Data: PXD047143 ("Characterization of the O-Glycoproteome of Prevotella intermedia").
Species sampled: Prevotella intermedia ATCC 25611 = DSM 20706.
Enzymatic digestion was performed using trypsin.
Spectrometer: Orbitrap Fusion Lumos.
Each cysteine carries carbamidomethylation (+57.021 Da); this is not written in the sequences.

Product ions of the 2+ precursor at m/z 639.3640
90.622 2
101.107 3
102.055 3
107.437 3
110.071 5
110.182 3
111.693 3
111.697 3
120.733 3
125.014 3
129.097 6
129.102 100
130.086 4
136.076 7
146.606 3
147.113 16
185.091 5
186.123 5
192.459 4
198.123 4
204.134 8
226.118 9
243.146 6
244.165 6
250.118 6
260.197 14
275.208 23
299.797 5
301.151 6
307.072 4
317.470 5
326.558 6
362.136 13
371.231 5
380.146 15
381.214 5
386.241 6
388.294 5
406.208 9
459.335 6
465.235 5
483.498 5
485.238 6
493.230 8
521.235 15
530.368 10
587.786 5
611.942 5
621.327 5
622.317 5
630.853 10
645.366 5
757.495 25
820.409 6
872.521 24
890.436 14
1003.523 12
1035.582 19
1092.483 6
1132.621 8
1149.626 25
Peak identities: y1-H2O (129.102) | y8 (757.495) | y11 (1149.626) | y9 (872.521) | y2 (275.208) | y10 (1035.582) | y1 (147.113) | b4 (521.235) | b9 (890.436) | b10 (1003.523) | y5 (530.368) | precursor-NH3++ (630.853) | b3 (406.208) | b2-NH3 (226.118) | Imm-Y (136.076) | b2 (243.146) | y4 (459.335) | y3 (388.294) | y1-NH3 (130.086) | a1 (101.107)
Peptide: KNYDGAVAALKK
Confidence: high
Molecular formula: C57H96N16O17
Monoisotopic mass: 1276.7139 Da
Precursor error: -0.4 ppm
Explained intensity: 60%
Bonds covered: 9 of 11
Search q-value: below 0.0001
Precursor neutral mass: 1276.713 Da
Order not shown by the fragments: G5-V7